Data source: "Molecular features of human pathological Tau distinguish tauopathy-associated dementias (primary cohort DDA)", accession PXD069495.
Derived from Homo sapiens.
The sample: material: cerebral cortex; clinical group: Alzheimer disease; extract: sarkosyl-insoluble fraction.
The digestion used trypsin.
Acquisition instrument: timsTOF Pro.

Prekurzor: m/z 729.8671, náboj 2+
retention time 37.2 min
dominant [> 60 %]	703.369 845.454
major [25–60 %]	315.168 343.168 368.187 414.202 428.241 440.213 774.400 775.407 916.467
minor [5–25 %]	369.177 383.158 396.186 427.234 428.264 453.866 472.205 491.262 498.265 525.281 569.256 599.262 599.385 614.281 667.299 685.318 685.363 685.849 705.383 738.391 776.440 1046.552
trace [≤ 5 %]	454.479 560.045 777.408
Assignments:
y9: 703.37
y10 +A: 774.40
y11 +A: 845.45
y12 +A: 916.47
b4: 343.17
b5 +A: 414.20
b7 +EA: 614.28
b8 +A: 685.32
y9-H2O: 685.36
b5-H2O: 396.19
b8-H2O: 667.30
a4: 315.17
Ranked matches:
  AAEAAEAAAAAAAAGSGK: 90%
Molecular formula: C59H99N19O24
Share of listed intensity explained: 48%
From protein: Zinc finger TRAF-type-containing protein 1 (ZFTRAF1, P0DTL6)
Location: 83-100
Precursor neutral mass: 1457.720 Da
Residues the ladder does not order: A1-A4, A10-K18